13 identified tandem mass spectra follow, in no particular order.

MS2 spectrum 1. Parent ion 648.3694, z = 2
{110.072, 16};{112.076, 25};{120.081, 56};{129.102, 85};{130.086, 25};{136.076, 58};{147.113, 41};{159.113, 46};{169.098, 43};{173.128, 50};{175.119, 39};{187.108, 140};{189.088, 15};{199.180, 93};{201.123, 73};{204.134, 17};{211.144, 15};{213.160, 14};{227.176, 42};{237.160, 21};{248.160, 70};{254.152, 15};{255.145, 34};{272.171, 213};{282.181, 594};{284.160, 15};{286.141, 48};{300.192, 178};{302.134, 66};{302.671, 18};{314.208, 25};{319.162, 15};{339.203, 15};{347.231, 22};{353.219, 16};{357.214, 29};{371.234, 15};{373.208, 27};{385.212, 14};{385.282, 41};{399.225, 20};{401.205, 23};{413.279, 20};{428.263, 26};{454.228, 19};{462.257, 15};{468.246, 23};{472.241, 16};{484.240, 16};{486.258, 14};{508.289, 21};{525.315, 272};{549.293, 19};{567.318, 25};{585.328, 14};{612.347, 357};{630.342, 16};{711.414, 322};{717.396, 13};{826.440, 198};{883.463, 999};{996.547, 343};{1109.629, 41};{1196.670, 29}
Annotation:
m/z 175.119: y1
m/z 272.171: y2
m/z 428.263: y4
m/z 525.315: y5
m/z 612.347: y6
m/z 711.414: y7
m/z 826.440: y8
m/z 883.463: y9
m/z 996.547: y10
m/z 1109.629: y11
m/z 1196.670: y12
m/z 187.108: b2
m/z 300.192: b3
m/z 413.279: b4
m/z 585.328: b6
m/z 255.145: y2-NH3
m/z 508.289: y5-NH3
m/z 169.098: b2-H2O
m/z 282.181: b3-H2O
m/z 567.318: b6-H2O
m/z 159.113: a2
m/z 385.282: a4
m/z 173.128: SL-CO internal
m/z 199.180: LL-CO internal
m/z 201.123: SL internal
m/z 227.176: LL internal
m/z 254.152: PGV internal
m/z 284.160: VSP internal
m/z 286.141: LGD internal
m/z 302.134: DVS internal
m/z 314.208: SLL internal
m/z 399.225: LLGD internal
Matches:
1. VSLLGDVSPGVPR 99%
Bond coverage: 11 of 12

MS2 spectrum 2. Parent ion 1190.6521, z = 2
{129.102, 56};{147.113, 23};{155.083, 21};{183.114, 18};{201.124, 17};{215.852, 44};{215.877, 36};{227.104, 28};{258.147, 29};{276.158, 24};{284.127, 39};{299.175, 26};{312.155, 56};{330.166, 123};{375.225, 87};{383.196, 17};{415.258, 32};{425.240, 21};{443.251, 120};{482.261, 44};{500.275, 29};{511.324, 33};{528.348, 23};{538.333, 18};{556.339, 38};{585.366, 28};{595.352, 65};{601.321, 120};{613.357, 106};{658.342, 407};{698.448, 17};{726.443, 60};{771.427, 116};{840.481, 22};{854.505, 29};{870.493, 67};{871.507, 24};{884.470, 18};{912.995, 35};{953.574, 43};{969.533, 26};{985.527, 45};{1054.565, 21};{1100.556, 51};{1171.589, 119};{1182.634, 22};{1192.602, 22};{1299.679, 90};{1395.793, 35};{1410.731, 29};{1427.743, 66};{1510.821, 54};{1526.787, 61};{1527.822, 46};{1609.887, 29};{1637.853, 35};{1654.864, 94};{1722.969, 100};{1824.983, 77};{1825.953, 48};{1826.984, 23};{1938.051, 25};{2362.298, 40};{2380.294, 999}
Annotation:
m/z 147.113: y1
m/z 276.158: y2
m/z 375.225: y3
m/z 601.321: y5
m/z 658.342: y6
m/z 771.427: y7
m/z 870.493: y8
m/z 985.527: y9
m/z 1100.556: y10
m/z 1171.589: y11
m/z 1299.679: y12
m/z 1427.743: y13
m/z 1526.787: y14
m/z 1654.864: y15
m/z 884.470: y16^2+
m/z 1824.983: y17
m/z 912.995: y17^2+
m/z 1938.051: y18
m/z 969.533: y18^2+
m/z 201.124: b2
m/z 330.166: b3
m/z 443.251: b4
m/z 556.339: b5
m/z 613.357: b6
m/z 726.443: b7
m/z 854.505: b8
m/z 953.574: b9
m/z 1395.793: b13
m/z 1510.821: b14
m/z 1609.887: b15
m/z 1722.969: b16
m/z 129.102: y1-H2O
m/z 258.147: y2-H2O
m/z 1410.731: y13-NH3
m/z 1637.853: y15-NH3
m/z 183.114: b2-H2O
m/z 312.155: b3-H2O
m/z 425.240: b4-H2O
m/z 538.333: b5-H2O
m/z 595.352: b6-H2O
m/z 415.258: a4
m/z 585.366: a6
m/z 698.448: a7
m/z 2380.294: parent
m/z 155.083: GP internal
m/z 227.104: PE internal
m/z 284.127: GPE internal
m/z 299.175: GIQ internal
m/z 383.196: GPEV internal
Matches:
1. LSELLGIQVQKADDVIGPEVEK 99%
Bond coverage: 19 of 21

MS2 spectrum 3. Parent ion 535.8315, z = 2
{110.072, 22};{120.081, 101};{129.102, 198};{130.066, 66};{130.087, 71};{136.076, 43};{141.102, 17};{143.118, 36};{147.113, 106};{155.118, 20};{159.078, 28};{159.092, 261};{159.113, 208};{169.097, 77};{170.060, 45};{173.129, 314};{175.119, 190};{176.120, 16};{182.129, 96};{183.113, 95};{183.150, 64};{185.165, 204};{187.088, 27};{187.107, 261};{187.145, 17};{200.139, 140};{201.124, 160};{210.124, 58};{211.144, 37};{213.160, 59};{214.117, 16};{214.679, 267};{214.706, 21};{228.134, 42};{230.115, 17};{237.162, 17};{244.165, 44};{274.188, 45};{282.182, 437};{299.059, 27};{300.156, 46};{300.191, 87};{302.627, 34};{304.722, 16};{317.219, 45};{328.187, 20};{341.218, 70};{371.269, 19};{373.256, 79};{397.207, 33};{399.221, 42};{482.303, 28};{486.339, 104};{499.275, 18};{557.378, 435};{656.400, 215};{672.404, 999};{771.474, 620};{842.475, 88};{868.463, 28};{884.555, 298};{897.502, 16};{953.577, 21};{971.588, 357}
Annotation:
m/z 175.119: y1
m/z 274.188: y2
m/z 373.256: y3
m/z 486.339: y4
m/z 557.378: y5
m/z 672.404: y6
m/z 771.474: y7
m/z 884.555: y8
m/z 971.588: y9
m/z 187.107: b2
m/z 300.191: b3
m/z 953.577: y9-H2O
m/z 169.097: b2-H2O
m/z 282.182: b3-H2O
m/z 159.113: a2
m/z 173.129: SL-CO internal
m/z 183.113: SL-H2O internal
m/z 185.165: LV-CO internal
m/z 201.124: SL internal
m/z 213.160: LV internal
m/z 300.156: DAL internal
m/z 328.187: LVD internal
m/z 399.221: LVDA internal
m/z 176.120: y1 13C
Matches:
1. VSLVDALVVR 99%
Bond coverage: 9 of 9

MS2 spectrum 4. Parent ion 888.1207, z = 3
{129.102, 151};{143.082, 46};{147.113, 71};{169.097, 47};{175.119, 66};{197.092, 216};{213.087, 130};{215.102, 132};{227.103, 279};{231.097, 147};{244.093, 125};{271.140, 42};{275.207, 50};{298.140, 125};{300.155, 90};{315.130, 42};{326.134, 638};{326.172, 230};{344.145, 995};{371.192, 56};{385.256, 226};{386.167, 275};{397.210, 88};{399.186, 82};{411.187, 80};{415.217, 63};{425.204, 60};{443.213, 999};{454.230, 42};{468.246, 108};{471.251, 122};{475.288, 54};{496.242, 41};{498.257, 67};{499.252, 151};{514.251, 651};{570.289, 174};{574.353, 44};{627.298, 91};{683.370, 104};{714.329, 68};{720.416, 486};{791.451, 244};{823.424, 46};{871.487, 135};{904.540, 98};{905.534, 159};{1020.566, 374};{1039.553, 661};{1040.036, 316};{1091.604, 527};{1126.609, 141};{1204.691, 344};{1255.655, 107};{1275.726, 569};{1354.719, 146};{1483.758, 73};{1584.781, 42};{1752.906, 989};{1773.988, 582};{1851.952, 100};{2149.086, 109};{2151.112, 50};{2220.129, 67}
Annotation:
m/z 147.113: y1
m/z 275.207: y2
m/z 475.288: y4
m/z 574.353: y5
m/z 871.487: y8
m/z 1126.609: y11
m/z 1255.655: y12
m/z 1354.719: y13
m/z 1483.758: y14
m/z 1752.906: y17
m/z 1851.952: y18
m/z 2149.086: y21
m/z 2220.129: y22
m/z 215.102: b2
m/z 344.145: b3
m/z 443.213: b4
m/z 514.251: b5
m/z 129.102: y1-H2O
m/z 197.092: b2-H2O
m/z 326.134: b3-H2O
m/z 425.204: b4-H2O
m/z 496.242: b5-H2O
m/z 415.217: a4
m/z 143.082: AA internal
m/z 169.097: AP internal
m/z 213.087: TE-H2O internal
m/z 227.103: PE internal
m/z 231.097: TE internal
m/z 298.140: APE internal
m/z 300.155: EVA internal
m/z 326.172: PEV internal
m/z 371.192: EVAA internal
m/z 397.210: APEV internal
m/z 399.186: PATE internal
m/z 468.246: PAEVA internal
m/z 498.257: PATEV internal
m/z 627.298: PATEVE internal
Matches:
1. (+42.01)-ATEVAAPEVPATEVESPAPAEVAEKK 99%
Bond coverage: 15 of 25

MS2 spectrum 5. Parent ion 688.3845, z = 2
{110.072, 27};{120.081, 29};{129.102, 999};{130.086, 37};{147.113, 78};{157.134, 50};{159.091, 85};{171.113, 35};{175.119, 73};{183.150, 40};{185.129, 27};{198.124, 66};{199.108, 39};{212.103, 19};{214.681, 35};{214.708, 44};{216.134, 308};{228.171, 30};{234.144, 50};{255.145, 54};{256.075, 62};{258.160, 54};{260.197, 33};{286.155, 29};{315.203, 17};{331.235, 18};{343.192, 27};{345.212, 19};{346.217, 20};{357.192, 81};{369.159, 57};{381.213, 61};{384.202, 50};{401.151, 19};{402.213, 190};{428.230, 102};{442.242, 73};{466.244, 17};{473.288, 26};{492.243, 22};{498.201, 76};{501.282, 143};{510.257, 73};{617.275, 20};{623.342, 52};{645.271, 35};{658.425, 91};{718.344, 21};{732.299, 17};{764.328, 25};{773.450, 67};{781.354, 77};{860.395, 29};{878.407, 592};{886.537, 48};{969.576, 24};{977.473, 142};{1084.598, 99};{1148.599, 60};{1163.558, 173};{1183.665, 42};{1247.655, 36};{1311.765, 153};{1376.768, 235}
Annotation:
m/z 175.119: y1
m/z 658.425: y6
m/z 773.450: y7
m/z 886.537: y8
m/z 1148.599: y10
m/z 228.171: b2
m/z 718.344: b6
m/z 969.576: y9-CH4SO
m/z 1084.598: y10-CH4SO
m/z 1183.665: y11-CH4SO
m/z 315.203: a3
Matches:
1. KVDM(+15.99)LDGVTILR 90%
Bond coverage: 5 of 11

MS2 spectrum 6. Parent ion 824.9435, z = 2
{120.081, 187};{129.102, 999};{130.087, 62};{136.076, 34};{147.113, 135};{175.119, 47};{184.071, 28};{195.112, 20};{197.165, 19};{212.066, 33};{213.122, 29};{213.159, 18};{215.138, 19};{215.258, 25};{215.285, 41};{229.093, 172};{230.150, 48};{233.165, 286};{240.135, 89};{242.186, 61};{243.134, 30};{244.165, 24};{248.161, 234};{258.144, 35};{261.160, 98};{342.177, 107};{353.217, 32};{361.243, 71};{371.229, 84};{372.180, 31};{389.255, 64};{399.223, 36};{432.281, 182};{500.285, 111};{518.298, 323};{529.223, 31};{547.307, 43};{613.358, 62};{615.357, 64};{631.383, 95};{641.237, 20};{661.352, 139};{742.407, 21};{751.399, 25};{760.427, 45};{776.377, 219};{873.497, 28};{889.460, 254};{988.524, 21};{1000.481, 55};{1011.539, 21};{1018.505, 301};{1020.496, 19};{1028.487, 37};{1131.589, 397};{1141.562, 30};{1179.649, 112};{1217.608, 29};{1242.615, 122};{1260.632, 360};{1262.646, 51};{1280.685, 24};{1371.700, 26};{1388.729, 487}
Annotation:
m/z 147.113: y1
m/z 248.161: y2
m/z 361.243: y3
m/z 432.281: y4
m/z 547.307: y5
m/z 661.352: y6
m/z 776.377: y7
m/z 889.460: y8
m/z 1018.505: y9
m/z 1131.589: y10
m/z 1260.632: y11
m/z 1388.729: y12
m/z 261.160: b2
m/z 389.255: b3
m/z 518.298: b4
m/z 631.383: b5
m/z 760.427: b6
m/z 1217.608: b10
m/z 129.102: y1-H2O
m/z 130.087: y1-NH3
m/z 230.150: y2-H2O
m/z 1242.615: y11-H2O
m/z 1371.700: y12-NH3
m/z 500.285: b4-H2O
m/z 742.407: b6-H2O
m/z 233.165: a2
m/z 215.138: LT internal
m/z 240.135: KE-H2O internal
m/z 242.186: LK internal
m/z 243.134: EL internal
m/z 258.144: KE internal
m/z 353.217: LKE-H2O internal
m/z 371.229: LKE internal
m/z 120.081: imm. F
Matches:
1. FLKELEIDNDALTK 99%
Bond coverage: 12 of 13

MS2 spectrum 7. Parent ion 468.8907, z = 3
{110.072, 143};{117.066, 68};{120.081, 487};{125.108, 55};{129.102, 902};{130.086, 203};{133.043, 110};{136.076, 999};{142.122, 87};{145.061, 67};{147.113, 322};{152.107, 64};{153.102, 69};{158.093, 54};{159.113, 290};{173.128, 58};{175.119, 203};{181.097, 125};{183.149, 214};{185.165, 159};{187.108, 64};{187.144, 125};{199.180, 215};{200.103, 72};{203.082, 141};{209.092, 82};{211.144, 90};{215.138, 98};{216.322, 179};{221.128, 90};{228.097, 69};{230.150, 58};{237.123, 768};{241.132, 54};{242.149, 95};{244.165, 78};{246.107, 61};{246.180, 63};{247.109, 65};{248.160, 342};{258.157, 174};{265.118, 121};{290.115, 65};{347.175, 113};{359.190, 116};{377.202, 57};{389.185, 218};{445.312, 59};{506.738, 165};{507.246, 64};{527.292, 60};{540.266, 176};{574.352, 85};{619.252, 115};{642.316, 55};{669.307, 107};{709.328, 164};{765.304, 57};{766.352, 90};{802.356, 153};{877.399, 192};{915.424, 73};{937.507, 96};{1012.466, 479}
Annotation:
m/z 147.113: y1
m/z 246.180: y2
m/z 527.292: y5
m/z 642.316: y6
m/z 802.356: y7
m/z 915.424: y8
m/z 506.738: y9^2+
m/z 145.061: b2
m/z 246.107: b3
m/z 129.102: y1-H2O
m/z 130.086: y1-NH3
m/z 228.097: b3-H2O
m/z 117.066: a2
m/z 110.072: imm. H
m/z 120.081: imm. F
m/z 133.043: imm. C(cam)
Matches:
1. SGTFPLC(+57.02)DGSHVK 99%
Bond coverage: 9 of 12

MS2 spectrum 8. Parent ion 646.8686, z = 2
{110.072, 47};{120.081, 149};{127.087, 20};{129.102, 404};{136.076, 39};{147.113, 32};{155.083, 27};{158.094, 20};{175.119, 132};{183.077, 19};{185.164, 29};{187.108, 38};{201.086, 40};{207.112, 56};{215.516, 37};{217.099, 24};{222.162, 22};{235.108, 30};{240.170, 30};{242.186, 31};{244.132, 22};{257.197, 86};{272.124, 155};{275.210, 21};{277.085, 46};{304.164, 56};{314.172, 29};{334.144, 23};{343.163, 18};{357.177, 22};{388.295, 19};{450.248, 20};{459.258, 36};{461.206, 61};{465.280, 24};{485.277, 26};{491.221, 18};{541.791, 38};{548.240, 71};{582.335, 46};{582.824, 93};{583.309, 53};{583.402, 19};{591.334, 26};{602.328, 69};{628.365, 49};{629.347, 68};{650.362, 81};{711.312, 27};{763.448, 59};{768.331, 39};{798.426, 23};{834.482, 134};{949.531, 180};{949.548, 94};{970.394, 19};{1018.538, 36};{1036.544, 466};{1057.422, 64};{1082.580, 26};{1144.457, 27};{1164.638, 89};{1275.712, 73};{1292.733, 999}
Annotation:
m/z 175.119: y1
m/z 450.248: y3
m/z 650.362: y5
m/z 763.448: y6
m/z 834.482: y7
m/z 1036.544: y9
m/z 1164.638: y10
m/z 582.824: y10^2+
m/z 257.197: b2
m/z 459.258: b4
m/z 158.094: y1-NH3
m/z 1018.538: y9-H2O
m/z 240.170: b2-NH3
m/z 1292.733: parent
m/z 120.081: imm. F
Matches:
1. KKSDALTVQFR 99%
Bond coverage: 7 of 10

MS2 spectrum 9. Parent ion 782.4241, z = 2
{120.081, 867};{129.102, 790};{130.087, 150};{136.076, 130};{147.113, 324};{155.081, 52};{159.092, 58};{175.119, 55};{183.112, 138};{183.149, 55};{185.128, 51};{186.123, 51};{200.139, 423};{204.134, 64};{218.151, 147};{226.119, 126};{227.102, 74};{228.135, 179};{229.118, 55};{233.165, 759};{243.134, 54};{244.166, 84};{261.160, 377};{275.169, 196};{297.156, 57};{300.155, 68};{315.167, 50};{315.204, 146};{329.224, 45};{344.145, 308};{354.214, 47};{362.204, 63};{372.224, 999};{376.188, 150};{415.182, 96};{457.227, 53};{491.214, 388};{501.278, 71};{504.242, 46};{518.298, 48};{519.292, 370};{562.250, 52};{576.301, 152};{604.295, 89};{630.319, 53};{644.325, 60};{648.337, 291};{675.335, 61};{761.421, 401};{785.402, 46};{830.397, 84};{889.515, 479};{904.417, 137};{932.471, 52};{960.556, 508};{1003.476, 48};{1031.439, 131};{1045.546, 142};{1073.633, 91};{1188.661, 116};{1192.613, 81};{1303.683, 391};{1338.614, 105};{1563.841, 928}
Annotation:
m/z 147.113: y1
m/z 218.151: y2
m/z 275.169: y3
m/z 372.224: y4
m/z 519.292: y5
m/z 648.337: y6
m/z 761.421: y7
m/z 889.515: y8
m/z 960.556: y9
m/z 1073.633: y10
m/z 1188.661: y11
m/z 1303.683: y12
m/z 261.160: b2
m/z 376.188: b3
m/z 491.214: b4
m/z 604.295: b5
m/z 675.335: b6
m/z 1045.546: b9
m/z 1192.613: b10
m/z 129.102: y1-H2O
m/z 130.087: y1-NH3
m/z 200.139: y2-H2O
m/z 354.214: y4-H2O
m/z 630.319: y6-H2O
m/z 233.165: a2
m/z 576.301: a5
m/z 1563.841: parent
m/z 155.081: PG internal
m/z 185.128: LA internal
m/z 226.119: PGA internal
m/z 229.118: LD internal
m/z 243.134: IE internal
m/z 300.155: DLA internal
m/z 344.145: LDD internal
m/z 415.182: DDLA internal
m/z 457.227: LDDL internal
m/z 518.298: KIEF internal
m/z 120.081: imm. F
Matches:
1. FLDDLAKIEFPGAK 99%
Bond coverage: 12 of 13

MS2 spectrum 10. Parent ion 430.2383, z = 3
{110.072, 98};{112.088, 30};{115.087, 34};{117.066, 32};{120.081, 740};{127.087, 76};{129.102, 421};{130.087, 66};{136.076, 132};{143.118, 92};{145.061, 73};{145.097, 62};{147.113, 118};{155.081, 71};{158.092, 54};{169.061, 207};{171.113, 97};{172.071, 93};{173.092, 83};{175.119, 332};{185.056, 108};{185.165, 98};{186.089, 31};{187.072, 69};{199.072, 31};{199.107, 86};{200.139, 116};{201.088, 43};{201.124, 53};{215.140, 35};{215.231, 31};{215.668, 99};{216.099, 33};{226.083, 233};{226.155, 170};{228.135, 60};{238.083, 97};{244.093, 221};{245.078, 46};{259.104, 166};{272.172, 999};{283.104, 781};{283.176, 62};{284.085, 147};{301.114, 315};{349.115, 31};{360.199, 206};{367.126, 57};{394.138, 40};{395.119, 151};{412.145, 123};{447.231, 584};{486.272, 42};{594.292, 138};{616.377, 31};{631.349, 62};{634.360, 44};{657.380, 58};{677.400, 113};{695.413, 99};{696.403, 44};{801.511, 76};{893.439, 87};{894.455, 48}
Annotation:
m/z 175.119: y1
m/z 360.199: y3
m/z 447.231: y4
m/z 594.292: y5
m/z 893.439: y8
m/z 171.113: b2
m/z 695.413: b7
m/z 158.092: y1-NH3
m/z 677.400: b7-H2O
m/z 143.118: a2
m/z 283.176: GPK internal
m/z 112.088: imm. R-NH3
m/z 120.081: imm. F
Matches:
1. LGPKPTTFSGQR 99%
Bond coverage: 6 of 11

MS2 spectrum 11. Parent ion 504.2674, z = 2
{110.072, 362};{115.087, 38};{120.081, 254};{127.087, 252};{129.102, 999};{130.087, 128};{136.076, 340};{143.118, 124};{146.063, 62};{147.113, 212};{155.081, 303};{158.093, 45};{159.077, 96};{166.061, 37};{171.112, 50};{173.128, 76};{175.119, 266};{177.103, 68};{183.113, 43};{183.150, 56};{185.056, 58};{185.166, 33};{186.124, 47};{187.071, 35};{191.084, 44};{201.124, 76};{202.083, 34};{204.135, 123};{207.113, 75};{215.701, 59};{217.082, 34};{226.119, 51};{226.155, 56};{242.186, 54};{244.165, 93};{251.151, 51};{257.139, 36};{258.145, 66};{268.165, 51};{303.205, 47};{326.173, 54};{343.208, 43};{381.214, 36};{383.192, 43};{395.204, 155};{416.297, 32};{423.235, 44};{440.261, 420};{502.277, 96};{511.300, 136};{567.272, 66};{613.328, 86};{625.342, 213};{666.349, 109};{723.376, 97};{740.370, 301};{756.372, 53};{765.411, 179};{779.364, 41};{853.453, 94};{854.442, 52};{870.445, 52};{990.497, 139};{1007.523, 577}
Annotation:
m/z 175.119: y1
m/z 343.208: y3
m/z 440.261: y4
m/z 511.300: y5
m/z 625.342: y6
m/z 740.370: y7
m/z 853.453: y8
m/z 155.081: b2
m/z 268.165: b3
m/z 383.192: b4
m/z 158.093: y1-NH3
m/z 423.235: y4-NH3
m/z 127.087: a2
m/z 1007.523: parent
m/z 326.173: PLD internal
Matches:
1. GPLDNAPPAR 99%
Bond coverage: 7 of 9

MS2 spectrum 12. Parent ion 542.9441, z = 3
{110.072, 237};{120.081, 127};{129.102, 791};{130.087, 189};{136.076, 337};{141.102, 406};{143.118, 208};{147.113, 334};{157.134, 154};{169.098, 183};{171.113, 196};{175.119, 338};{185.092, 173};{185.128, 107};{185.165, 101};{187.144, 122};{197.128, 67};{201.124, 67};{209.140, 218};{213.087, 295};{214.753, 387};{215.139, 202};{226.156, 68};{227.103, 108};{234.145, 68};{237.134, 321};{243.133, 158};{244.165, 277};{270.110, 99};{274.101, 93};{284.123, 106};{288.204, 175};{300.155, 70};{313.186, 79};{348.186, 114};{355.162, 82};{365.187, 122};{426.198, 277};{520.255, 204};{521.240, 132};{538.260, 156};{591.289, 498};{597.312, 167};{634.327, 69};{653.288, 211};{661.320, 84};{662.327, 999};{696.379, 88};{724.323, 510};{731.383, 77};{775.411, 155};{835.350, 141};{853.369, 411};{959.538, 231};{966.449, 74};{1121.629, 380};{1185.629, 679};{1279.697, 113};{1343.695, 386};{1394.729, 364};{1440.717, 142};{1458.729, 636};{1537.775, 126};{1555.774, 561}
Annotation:
m/z 147.113: y1
m/z 365.187: y3
m/z 959.538: y8
m/z 1185.629: y10
m/z 1343.695: y12
m/z 1458.729: y13
m/z 1555.774: y14
m/z 169.098: b2
m/z 284.123: b3
m/z 129.102: y1-H2O
m/z 130.087: y1-NH3
m/z 201.124: y2-NH3
m/z 1121.629: y10-CH4SO
m/z 1279.697: y12-CH4SO
m/z 1394.729: y13-CH4SO
m/z 1440.717: y13-H2O
m/z 1537.775: y14-H2O
m/z 521.240: b6-H2O
m/z 141.102: a2
m/z 270.110: PDG internal
Matches:
1. APDGTPEIRPLDM(+15.99)AK 99%
Bond coverage: 7 of 14

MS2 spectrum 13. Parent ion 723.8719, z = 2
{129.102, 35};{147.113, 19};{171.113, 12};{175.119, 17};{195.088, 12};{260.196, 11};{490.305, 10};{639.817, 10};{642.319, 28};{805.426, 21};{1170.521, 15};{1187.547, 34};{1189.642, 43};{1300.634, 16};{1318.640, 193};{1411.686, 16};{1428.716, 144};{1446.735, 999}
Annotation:
m/z 147.113: y1
m/z 260.196: y2
m/z 805.426: y6
m/z 1189.642: y9
m/z 642.319: b6
m/z 1187.547: b10
m/z 1300.634: b11
m/z 129.102: y1-H2O
m/z 1170.521: b10-NH3
m/z 1446.735: parent
Matches:
1. AGELRDREMELK 90%
Bond coverage: 4 of 11

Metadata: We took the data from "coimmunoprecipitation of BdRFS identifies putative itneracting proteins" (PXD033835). The analysed material came from Brachypodium distachyon. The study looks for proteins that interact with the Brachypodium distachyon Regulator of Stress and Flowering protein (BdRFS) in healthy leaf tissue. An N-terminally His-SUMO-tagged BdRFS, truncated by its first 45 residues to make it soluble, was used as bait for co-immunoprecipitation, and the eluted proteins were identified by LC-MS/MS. Peptides were produced with trypsin as the protease. Spectrometer: Q Exactive HF. The peak lists were processed by MaxQuant, which moves fragments of known charge to their 1+ m/z.